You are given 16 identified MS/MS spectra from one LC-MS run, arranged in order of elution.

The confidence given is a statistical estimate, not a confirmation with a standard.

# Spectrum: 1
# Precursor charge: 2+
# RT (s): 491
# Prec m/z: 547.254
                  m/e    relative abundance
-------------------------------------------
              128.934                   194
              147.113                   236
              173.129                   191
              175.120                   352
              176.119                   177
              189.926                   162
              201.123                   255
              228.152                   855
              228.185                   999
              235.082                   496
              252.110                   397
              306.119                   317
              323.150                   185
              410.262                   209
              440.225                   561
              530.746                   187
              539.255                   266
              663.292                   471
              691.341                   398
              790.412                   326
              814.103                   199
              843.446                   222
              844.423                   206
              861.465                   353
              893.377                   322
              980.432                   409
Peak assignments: 147.113 (y1 +K) | 663.292 (y6) | 893.377 (y8 +TE) | 980.432 (y9 +S) | 201.123 (b2 +LS) | 323.150 (y6-18^2) | 173.129 (a2)
Ranking:
1. LSTEGSDQEK - 0.90
Mods: none
Chemical formula: C43H72N12O21
Intensity explained: 23%
Order taken from the database: T3-E4, G5-E9

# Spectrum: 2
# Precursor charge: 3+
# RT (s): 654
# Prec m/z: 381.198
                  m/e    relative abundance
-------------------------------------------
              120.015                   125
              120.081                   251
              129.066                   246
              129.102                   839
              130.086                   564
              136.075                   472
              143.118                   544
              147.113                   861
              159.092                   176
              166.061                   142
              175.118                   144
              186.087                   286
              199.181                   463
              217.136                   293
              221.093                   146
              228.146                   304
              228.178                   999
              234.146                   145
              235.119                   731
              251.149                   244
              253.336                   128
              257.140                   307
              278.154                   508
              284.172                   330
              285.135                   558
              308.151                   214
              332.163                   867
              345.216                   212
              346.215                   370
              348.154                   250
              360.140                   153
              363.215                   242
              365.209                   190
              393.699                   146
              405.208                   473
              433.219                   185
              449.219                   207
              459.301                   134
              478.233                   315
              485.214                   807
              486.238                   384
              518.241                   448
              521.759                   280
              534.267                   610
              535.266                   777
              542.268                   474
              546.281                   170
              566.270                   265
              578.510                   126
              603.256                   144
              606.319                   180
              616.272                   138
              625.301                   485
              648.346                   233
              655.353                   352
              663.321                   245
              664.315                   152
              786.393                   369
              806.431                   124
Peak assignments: 147.113 (y1 +K) | 234.146 (y2 +S) | 405.208 (y5 +GGG) | 542.268 (y6 +H) | 655.353 (y7 +L) | 786.393 (y8 +M) | 393.699 (y8^2) | 486.238 (y10^2 +GQ) | 521.759 (y11^2 +A) | 129.102 (y1-18) | 130.086 (y1-17) | 449.219 (y9-17^2) | 143.118 (a2)
Ranking:
1. VAGQMLHGGGSK - 0.99
Mods: none
Chemical formula: C47H80N16O15S
Intensity explained: 27%
From protein: Carnitine O-acetyltransferase (CRAT, A0A9L0RUL7)
Location: 304-315
Order taken from the database: G3-Q4

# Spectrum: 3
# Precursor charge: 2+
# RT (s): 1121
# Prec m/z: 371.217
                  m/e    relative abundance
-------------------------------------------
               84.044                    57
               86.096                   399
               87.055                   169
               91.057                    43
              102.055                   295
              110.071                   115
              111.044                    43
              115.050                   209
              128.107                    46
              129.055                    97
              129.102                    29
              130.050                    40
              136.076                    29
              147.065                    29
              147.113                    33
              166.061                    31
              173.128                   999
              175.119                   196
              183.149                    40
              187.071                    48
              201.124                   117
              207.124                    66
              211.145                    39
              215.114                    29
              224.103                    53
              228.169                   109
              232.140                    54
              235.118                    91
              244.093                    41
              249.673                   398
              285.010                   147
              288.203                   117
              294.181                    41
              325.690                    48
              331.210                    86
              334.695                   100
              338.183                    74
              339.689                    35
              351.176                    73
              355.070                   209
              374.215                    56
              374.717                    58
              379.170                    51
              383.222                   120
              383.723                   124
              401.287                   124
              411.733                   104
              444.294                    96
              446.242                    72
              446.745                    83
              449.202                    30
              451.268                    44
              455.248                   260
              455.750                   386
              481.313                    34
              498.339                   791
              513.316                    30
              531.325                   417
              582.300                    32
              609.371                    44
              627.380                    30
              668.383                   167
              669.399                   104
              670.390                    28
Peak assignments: 175.119 (y1 +R) | 288.203 (y2 +L) | 401.287 (y3 +L) | 498.339 (y4 +P) | 249.673 (y4^2) | 627.380 (y5 +E) | 115.050 (b2 +GG) | 244.093 (b3 +E) | 481.313 (y4-17) | 609.371 (y5-18) | 87.055 (a2) | 84.044 (imm(E-18)) | 86.096 (imm(L/I)) | 102.055 (imm(E))
Ranking:
1. GGEPLLR - 0.98
Mods: none
Chemical formula: C32H56N10O10
Intensity explained: 36%
Order taken from the database: none

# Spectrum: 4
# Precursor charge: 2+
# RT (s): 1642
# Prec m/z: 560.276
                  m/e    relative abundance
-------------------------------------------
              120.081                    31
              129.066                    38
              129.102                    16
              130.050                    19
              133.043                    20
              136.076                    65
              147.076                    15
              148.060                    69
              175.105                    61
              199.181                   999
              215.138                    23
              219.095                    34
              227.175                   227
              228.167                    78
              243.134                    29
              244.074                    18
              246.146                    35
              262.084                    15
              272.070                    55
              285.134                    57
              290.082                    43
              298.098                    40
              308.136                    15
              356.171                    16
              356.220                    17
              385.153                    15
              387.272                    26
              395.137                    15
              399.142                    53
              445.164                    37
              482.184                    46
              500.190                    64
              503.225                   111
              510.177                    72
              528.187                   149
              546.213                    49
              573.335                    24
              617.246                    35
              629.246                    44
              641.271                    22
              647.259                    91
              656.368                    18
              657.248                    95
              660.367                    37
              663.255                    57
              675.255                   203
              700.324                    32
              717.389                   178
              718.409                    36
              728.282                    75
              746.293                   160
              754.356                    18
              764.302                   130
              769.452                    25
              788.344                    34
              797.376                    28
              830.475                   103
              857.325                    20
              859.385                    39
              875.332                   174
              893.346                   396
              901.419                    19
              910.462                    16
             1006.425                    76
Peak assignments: 387.272 (y3 +LVR) | 573.335 (y5 +AD) | 660.367 (y6 +S) | 717.389 (y7 +G) | 830.475 (y8 +L) | 290.082 (b2 +EC(+57.02)) | 272.070 (b2-18) | 385.153 (b3-18) | 262.084 (a2) | 133.043 (imm(C(cam)))
Ranking:
1. EC(+57.02)LGSADLVR - 0.90
Mods: carbamidomethylation on C2
Chemical formula: C45H78N14O17S
Intensity explained: 11%
From protein: Desmocollin 3 (DSC3, A0A9L0T782)
Location: 55-64
Order taken from the database: E1-C2, A6-D7, L8-R10
Another precursor seems to contribute: AELRDDPIISTHLAK [z=3] - 656.368 (y6) | 700.324 (b6) | 769.452 (y7) | 797.376 (b7) | 910.462 (b8)

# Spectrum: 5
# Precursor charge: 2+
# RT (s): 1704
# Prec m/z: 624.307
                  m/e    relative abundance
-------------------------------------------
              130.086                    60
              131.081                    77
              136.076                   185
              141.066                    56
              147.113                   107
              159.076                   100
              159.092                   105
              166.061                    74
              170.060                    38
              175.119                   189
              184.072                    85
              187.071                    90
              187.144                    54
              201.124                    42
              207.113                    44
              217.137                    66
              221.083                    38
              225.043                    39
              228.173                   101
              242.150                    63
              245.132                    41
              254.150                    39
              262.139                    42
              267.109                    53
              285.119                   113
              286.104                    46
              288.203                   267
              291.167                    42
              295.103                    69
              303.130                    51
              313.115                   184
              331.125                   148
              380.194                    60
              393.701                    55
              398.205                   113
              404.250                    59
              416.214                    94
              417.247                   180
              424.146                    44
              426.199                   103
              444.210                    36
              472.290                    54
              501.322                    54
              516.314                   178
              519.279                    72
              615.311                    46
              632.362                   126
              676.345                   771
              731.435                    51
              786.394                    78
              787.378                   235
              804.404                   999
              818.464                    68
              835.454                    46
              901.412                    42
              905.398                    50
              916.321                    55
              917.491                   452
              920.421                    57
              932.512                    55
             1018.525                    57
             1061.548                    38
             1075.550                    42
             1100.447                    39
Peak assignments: 147.113 (y1 +K) | 291.167 (y3 +GS) | 404.250 (y4 +L) | 519.279 (y5 +D) | 632.362 (y6 +I) | 731.435 (y7 +V) | 818.464 (y8 +S) | 932.512 (y9 +N) | 1061.548 (y10 +E) | 187.071 (b2 +GE) | 130.086 (y1-17) | 159.076 (a2) | 615.311 (parent-18^2)
Ranking:
1. GEENSVIDLGSK - 0.90
Mods: none
Chemical formula: C51H86N14O22
Intensity explained: 13%
From protein: Fibrinogen-like protein 1 (FGL1, A0A9L0RPP3)
Location: 69-80
Order taken from the database: G1-E2, G10-S11

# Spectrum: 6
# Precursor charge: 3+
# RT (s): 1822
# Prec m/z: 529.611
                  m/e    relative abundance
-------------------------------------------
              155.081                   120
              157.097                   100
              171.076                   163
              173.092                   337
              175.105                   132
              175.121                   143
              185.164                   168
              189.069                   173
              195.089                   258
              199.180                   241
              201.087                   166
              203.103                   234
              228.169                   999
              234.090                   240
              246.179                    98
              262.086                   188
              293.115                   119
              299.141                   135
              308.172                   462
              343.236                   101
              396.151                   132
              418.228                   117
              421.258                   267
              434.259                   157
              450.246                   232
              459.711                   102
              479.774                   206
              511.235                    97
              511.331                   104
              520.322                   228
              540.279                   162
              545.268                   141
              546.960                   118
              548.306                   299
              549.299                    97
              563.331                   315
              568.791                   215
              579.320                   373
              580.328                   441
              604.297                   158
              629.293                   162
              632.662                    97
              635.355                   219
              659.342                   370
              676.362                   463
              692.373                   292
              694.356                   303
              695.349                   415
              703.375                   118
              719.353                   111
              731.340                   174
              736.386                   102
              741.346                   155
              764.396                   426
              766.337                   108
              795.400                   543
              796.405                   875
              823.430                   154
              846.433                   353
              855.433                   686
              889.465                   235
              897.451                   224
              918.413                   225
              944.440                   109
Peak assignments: 246.179 (y2 +VK) | 434.259 (y4 +TS) | 548.306 (y5 +N) | 676.362 (y6 +Q) | 823.430 (y7 +F) | 195.089 (b2 +GH) | 308.172 (b3 +I) | 421.258 (b4 +L) | 520.322 (b5 +V) | 635.355 (b6 +D) | 764.396 (b7 +E) | 228.169 (y2-18) | 659.342 (y6-17)
Ranking:
1. GHILVDEFQNTSVK - 0.99
Mods: none
Chemical formula: C70H111N19O23
Intensity explained: 28%
Order taken from the database: G1-H2, T11-S12, V13-K14

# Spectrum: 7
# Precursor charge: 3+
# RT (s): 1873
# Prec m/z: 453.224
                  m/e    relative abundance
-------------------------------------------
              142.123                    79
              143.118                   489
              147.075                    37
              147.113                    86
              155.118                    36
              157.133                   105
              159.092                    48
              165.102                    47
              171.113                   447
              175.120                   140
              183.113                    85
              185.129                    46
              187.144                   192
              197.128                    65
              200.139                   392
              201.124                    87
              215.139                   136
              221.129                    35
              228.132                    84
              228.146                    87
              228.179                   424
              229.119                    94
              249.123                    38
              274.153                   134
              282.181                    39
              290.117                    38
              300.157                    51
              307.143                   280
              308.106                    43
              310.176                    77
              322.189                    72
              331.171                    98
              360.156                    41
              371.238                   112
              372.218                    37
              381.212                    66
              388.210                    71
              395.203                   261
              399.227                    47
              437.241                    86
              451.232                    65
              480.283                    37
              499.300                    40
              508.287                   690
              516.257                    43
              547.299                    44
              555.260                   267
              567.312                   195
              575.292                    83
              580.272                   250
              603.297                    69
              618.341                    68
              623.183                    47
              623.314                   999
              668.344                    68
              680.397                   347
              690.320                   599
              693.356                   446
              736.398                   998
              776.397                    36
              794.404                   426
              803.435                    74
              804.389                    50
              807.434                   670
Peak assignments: 147.113 (y1 +K) | 307.143 (y2 +C(+57.02)) | 555.260 (y4 +TF) | 668.344 (y5 +L) | 331.171 (b3 +SSR) | 575.292 (b5 +PF) | 690.320 (b6 +D) | 290.117 (y2-17) | 147.075 (a2) | 547.299 (a5)
Ranking:
1. SSRPFDLTFC(+57.02)K - 0.90
Mods: carbamidomethylation on C10
Chemical formula: C60H92N16O18S
Intensity explained: 14%
From protein: Inactive ribonuclease-like protein 10 (RNASE10, Q70IB3)
Location: 169-179
Order taken from the database: S1-R3, P4-F5, T8-F9
Another precursor seems to contribute: VAIDLGYR [z=2] - 171.113 (b2) | 175.120 (y1) | 395.203 (y3) | 508.287 (y4) | 623.314 (y5) | 736.398 (y6) | 807.434 (y7)

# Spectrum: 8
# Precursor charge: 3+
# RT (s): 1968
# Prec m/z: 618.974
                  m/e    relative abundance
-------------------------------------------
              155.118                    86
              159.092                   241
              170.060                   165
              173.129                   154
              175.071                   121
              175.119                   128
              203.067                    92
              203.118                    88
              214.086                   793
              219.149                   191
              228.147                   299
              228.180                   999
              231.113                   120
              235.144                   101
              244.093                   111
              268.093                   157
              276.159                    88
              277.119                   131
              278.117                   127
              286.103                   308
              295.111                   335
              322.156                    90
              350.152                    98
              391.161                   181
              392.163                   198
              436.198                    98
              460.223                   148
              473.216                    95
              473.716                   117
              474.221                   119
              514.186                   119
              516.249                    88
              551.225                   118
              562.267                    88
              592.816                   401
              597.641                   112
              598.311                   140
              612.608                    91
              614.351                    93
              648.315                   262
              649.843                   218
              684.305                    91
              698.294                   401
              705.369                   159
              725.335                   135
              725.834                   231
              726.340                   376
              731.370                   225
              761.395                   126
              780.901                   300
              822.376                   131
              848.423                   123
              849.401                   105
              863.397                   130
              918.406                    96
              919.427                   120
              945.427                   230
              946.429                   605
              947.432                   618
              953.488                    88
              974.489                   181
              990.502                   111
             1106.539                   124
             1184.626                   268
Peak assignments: 974.489 (y8) | 1184.626 (y10 +PL) | 592.816 (y10^2) | 649.843 (y11^2 +N) | 731.370 (y12^2 +Y) | 780.901 (y13^2 +V) | 295.111 (b2 +FM(+15.99)) | 231.113 (b2-64) | 597.641 (parent-64^3)
Ranking:
1. FM(+15.99)VYNPLTNRPTEEK - 0.90
Mods: oxidation on M2
Chemical formula: C82H127N21O26S
Intensity explained: 17%
From protein: N(4)-(Beta-N-acetylglucosaminyl)-L-asparaginase (AGA, A0A5F5PLI4)
Location: 328-342
Order taken from the database: F1-M2, P6-L7, T8-K15

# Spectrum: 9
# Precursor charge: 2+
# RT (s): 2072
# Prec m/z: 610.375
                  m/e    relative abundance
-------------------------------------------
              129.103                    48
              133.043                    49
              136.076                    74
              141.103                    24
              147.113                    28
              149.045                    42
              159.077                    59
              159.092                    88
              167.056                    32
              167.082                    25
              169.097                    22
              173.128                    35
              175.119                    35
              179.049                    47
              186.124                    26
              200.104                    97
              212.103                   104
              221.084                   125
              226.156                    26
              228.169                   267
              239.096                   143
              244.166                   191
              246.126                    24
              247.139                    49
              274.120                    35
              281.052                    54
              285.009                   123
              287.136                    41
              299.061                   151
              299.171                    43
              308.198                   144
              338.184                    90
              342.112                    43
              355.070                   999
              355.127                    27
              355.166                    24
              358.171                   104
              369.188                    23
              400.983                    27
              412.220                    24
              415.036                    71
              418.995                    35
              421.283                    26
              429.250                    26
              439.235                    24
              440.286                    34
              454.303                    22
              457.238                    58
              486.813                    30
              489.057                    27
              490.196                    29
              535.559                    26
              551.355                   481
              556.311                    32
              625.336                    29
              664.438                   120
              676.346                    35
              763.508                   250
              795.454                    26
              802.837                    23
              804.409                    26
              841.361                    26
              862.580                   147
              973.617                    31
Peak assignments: 147.113 (y1 +K) | 244.166 (y2 +P) | 454.303 (y4 +PI) | 551.355 (y5 +P) | 664.438 (y6 +L) | 763.508 (y7 +V) | 862.580 (y8 +V) | 159.077 (b2 +AS) | 358.171 (b4 +AQ) | 457.238 (b5 +V) | 556.311 (b6 +V) | 129.103 (y1-18) | 226.156 (y2-18) | 973.617 (y9-17) | 212.103 (b3-18) | 439.235 (b5-18) | 287.136 (SAQ internal) | 299.171 (AQV internal) | 308.198 (LPP internal) | 421.283 (LPPI internal) | 440.286 (QVVL internal)
Ranking:
1. ASAQVVLPPIPK - 0.99
Mods: none
Chemical formula: C57H98N14O15
Intensity explained: 38%
From protein: Family with sequence similarity 78 member A (FAM78A, F6S2I9)
Location: 71-82
Order taken from the database: A1-S2, A3-Q4, P9-I10

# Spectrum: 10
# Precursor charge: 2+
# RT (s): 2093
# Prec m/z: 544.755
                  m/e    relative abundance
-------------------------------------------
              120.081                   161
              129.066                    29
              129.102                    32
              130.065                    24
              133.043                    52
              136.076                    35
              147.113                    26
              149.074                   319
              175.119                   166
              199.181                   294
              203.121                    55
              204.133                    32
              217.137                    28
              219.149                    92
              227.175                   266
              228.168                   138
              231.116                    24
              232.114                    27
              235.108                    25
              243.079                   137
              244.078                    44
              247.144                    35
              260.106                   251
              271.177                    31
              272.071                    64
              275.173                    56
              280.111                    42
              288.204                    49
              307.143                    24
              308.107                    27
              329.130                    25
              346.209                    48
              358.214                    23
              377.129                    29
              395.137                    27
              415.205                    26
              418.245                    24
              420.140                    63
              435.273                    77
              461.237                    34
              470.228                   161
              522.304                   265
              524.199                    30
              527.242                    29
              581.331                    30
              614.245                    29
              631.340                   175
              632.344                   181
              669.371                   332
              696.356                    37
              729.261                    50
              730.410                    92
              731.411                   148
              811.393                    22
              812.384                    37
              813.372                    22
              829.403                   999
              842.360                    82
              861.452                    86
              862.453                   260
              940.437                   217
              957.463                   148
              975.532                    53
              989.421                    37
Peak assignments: 175.119 (y1 +R) | 288.204 (y2 +I) | 435.273 (y3 +F) | 522.304 (y4 +S) | 669.371 (y5 +F) | 829.403 (y6 +C(+57.02)) | 415.205 (y6^2) | 957.463 (y7 +Q) | 260.106 (b2 +MQ) | 420.140 (b3 +C(+57.02)) | 271.177 (y2-17) | 418.245 (y3-17) | 811.393 (y6-18) | 812.384 (y6-17) | 940.437 (y7-17) | 470.228 (y7-18^2) | 243.079 (b2-17) | 232.114 (a2) | 235.108 (FS internal) | 280.111 (C(+57.02)F-28 internal) | 308.107 (C(+57.02)F internal) | 377.129 (C(+57.02)FS-18 internal) | 395.137 (C(+57.02)FS internal) | 120.081 (imm(F)) | 133.043 (imm(C(cam)))
Ranking:
1. MQC(+57.02)FSFIR - 0.99
Mods: carbamidomethylation on C3
Chemical formula: C48H73N13O12S2
Intensity explained: 52%
Order taken from the database: none

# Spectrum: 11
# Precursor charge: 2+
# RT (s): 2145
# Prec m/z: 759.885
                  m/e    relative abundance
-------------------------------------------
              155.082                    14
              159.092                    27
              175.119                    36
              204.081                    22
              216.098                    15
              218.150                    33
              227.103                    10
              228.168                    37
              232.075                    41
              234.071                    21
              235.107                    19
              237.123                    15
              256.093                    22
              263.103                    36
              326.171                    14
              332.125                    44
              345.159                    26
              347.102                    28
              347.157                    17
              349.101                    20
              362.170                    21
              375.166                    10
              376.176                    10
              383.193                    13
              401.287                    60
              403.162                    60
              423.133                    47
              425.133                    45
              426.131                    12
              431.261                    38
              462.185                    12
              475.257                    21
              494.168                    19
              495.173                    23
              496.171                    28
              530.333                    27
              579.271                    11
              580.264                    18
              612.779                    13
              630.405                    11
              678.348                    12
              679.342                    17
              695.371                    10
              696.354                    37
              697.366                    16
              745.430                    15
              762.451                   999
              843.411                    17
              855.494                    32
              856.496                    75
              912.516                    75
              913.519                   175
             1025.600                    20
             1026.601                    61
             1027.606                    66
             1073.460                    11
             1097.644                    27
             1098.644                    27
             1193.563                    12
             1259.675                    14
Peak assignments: 218.150 (y2 +AK) | 431.261 (y4 +NV) | 530.333 (y5 +V) | 855.494 (y8 +PEV) | 912.516 (y9 +G) | 1025.600 (y10 +L) | 263.103 (b2 +FD) | 423.133 (b3 +C(+57.02)) | 494.168 (b4 +A) | 235.107 (a2)
Ranking:
1. FDC(+57.02)ALGPEVVNVAK - 0.90
Mods: carbamidomethylation on C3
Chemical formula: C67H107N17O21S
Intensity explained: 13%
From protein: Polymeric immunoglobulin receptor (PIGR, A0A9L0T780)
Location: 356-369
Order taken from the database: F1-D2, P7-V9, N11-V12, A13-K14

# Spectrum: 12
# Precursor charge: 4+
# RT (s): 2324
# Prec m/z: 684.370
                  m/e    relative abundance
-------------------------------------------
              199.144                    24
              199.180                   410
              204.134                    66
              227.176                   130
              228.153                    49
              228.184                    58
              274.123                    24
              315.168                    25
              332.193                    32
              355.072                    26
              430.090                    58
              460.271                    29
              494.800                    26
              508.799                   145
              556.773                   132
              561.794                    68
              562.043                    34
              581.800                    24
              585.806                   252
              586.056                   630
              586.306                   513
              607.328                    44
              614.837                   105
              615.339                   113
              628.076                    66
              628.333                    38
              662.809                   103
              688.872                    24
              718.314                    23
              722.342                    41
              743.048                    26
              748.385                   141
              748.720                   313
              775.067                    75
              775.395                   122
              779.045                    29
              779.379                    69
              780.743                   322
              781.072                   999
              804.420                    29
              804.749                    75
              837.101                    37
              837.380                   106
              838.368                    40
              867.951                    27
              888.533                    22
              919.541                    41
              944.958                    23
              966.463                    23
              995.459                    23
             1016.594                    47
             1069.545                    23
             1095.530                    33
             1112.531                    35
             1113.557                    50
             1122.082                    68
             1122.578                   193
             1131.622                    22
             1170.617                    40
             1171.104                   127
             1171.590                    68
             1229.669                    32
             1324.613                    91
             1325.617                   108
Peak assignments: 204.134 (y2 +GK) | 332.193 (y3 +Q) | 607.328 (y5 +QF) | 722.342 (y6 +D) | 837.380 (y7 +D) | 1112.531 (y9 +FK) | 556.773 (y9^2) | 1324.613 (y11 +PD) | 662.809 (y11^2) | 1122.082 (y19^2) | 748.385 (y19^3) | 1170.617 (y20^2 +P) | 780.743 (y20^3) | 804.420 (y21^3 +A) | 227.176 (b2 +LI) | 315.168 (y3-17) | 1095.530 (y9-17) | 718.314 (y12-17^2) | 1113.557 (y19-17^2) | 199.180 (a2) | 748.720 (y19^3+i) | 804.749 (y21^3+i) | 1325.617 (y11+i)
Ranking:
1. LIPAPPLDRVPLQPDFKDDQFQGK - 0.90
Mods: none
Chemical formula: C126H196N32O36
Intensity explained: 36%
From protein: Lipocalin 2 (LCN2, A0A9L0SLH9)
Location: 135-158
Order taken from the database: P6-Q13, P14-D15, F16-K17, Q20-F21, G23-K24

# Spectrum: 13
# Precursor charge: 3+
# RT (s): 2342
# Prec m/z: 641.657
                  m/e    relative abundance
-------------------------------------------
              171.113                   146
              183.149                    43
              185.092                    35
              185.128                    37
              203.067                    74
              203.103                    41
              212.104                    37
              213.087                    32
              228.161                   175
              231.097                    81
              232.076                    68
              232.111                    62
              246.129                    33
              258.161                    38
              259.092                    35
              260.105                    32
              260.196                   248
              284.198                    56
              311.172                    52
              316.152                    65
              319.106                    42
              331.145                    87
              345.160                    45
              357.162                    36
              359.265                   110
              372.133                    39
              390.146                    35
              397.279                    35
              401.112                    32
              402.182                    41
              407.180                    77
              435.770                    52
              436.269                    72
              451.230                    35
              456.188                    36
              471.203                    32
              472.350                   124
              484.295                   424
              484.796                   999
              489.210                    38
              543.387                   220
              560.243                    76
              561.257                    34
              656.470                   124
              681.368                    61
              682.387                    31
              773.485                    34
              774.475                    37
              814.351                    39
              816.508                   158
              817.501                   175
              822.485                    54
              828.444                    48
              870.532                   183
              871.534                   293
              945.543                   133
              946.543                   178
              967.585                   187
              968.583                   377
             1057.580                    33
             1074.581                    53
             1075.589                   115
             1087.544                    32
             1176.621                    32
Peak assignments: 260.196 (y2 +LK) | 359.265 (y3 +V) | 472.350 (y4 +L) | 543.387 (y5 +A) | 656.470 (y6 +I) | 816.508 (y7 +C(+57.02)) | 945.543 (y8 +E) | 1074.581 (y9 +E) | 171.113 (b2 +VA) | 331.145 (b3 +C(+57.02)) | 402.182 (b4 +A) | 489.210 (b5 +S) | 560.243 (b6 +A) | 228.161 (y4-17^2) | 471.203 (b5-18) | 284.198 (ALV internal) | 319.106 (C(+57.02)AS internal) | 345.160 (C(+57.02)IA internal) | 390.146 (AC(+57.02)AS internal) | 397.279 (IALV internal)
Ranking:
1. VAC(+57.02)ASASTTEEC(+57.02)IALVLK - 0.99
Mods: carbamidomethylation on C3 and carbamidomethylation on C12
Chemical formula: C80H139N21O29S2
Intensity explained: 30%
From protein: Lactotransferrin (LTF, O77811)
Location: 375-392
Order taken from the database: V1-A2, S7-T9, L17-K18

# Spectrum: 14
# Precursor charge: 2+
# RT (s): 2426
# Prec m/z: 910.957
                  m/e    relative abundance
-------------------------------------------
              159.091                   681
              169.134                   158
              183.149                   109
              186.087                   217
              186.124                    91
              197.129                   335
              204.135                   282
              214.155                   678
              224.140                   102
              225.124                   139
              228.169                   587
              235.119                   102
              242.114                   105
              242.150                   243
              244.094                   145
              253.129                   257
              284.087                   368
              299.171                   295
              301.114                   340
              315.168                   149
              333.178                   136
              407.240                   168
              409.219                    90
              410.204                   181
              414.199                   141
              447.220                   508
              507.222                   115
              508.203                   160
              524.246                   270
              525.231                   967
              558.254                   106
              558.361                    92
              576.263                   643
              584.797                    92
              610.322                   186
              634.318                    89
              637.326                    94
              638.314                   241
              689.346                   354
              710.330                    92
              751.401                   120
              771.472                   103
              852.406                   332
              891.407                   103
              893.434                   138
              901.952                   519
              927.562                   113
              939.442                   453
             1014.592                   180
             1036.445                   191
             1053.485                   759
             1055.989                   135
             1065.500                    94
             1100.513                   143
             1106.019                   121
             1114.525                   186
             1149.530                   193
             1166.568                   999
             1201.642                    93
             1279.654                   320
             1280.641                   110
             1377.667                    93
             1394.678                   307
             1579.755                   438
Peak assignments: 204.135 (y2 +GK) | 333.178 (y3 +E) | 447.220 (y4 +N) | 576.263 (y5 +E) | 689.346 (y6 +I) | 852.406 (y7 +Y) | 939.442 (y8 +S) | 1053.485 (y9 +N) | 1166.568 (y10 +L) | 1279.654 (y11 +I) | 1394.678 (y12 +D) | 1579.755 (y14 +GQ) | 242.150 (b2 +QL) | 299.171 (b3 +G) | 186.124 (y2-18) | 315.168 (y3-18) | 558.254 (y5-18) | 224.140 (b2-18) | 225.124 (b2-17) | 409.219 (b4-18) | 410.204 (b4-17) | 524.246 (b5-18) | 525.231 (b5-17) | 637.326 (b6-18) | 638.314 (b6-17) | 751.401 (b7-17) | 214.155 (a2) | 901.952 (parent-18^2) | 186.087 (GQ internal) | 244.094 (QD internal) | 301.114 (GQD internal) | 414.199 (LGQD internal)
Ranking:
1. QLGQDILNSYIENEGK - 0.99
Mods: none
Chemical formula: C78H125N21O29
Intensity explained: 65%
From protein: Heat shock 70 kDa protein 4L (HSPA4L, A0A9L0R8B3)
Location: 694-709
Order taken from the database: Q1-L2, G15-K16
Another precursor seems to contribute: LGVHPTSC(+57.02)HGWIIGEHGDSSVPLWSGVNVAGVALK [z=4] - 407.240 (b4) | 558.361 (y6) | 771.472 (y8) | 927.562 (y10) | 1014.592 (y11)

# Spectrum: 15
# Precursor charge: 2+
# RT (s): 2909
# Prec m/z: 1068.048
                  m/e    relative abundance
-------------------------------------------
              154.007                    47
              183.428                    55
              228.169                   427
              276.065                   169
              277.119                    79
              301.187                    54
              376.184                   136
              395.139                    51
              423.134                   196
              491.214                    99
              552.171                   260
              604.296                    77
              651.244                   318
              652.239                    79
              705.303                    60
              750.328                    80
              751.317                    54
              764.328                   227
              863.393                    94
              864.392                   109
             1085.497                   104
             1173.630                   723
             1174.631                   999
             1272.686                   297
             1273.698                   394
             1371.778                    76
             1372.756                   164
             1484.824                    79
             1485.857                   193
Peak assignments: 1173.630 (y10) | 1272.686 (y11 +V) | 1371.778 (y12 +V) | 1484.824 (y13 +L) | 276.065 (b2 +C(+57.02)D) | 423.134 (b3 +F) | 552.171 (b4 +E) | 651.244 (b5 +V) | 764.328 (b6 +L) | 863.393 (b7 +V) | 395.139 (a3) | 277.119 (FE internal) | 376.184 (FEV internal) | 491.214 (DFEV internal) | 1174.631 (y10+i) | 1273.698 (y11+i)
Ranking:
1. C(+57.02)DFEVLVVPWQNTSSLLK - 0.90
Mods: carbamidomethylation on C1
Chemical formula: C97H151N23O29S
Intensity explained: 74%
From protein: Cystatin E/M (CST6, A0A9L0R179)
Location: 125-142
Order taken from the database: C1-D2, P9-K18

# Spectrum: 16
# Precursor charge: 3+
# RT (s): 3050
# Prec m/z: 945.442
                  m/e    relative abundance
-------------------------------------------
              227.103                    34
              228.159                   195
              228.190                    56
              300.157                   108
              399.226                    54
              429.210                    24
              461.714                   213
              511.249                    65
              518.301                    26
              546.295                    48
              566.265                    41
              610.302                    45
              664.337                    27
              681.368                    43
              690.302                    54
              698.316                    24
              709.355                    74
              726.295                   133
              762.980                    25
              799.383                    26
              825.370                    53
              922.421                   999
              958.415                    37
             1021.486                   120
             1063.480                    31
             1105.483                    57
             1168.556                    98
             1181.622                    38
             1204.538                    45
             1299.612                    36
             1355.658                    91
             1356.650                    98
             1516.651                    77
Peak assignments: 566.265 (y4) | 726.295 (y5 +C(+57.02)) | 825.370 (y6 +V) | 922.421 (y7 +P) | 461.714 (y7^2) | 1021.486 (y8 +V) | 511.249 (y8^2) | 1168.556 (y9 +F) | 1299.612 (y10 +M) | 1516.651 (y12 +GC(+57.02)) | 1063.480 (y18^2) | 300.157 (b3 +GLE) | 399.226 (b4 +V) | 546.295 (b5 +F) | 709.355 (b6 +Y) | 518.301 (a5) | 227.103 (PE internal)
Ranking:
1. GLEVFYPELGNVGC(+57.02)MFVPVC(+57.02)NNYR - 0.99
Mods: carbamidomethylation on C14 and carbamidomethylation on C20
Chemical formula: C127H188N32O36S3
Intensity explained: 71%
From protein: Phosphatidylethanolamine binding protein 4 (PEBP4, A0A9L0T910)
Location: 154-177
Order taken from the database: G1-E3, P7-V12, G13-C14, N21-R24

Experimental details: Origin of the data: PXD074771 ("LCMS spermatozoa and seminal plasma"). Taxon: Equus caballus. Experimental condition: material: spermatozoa (semen pellet). Protein cleavage by trypsin. The measurements used Q Exactive HF as the mass spectrometer and HCD for fragmentation.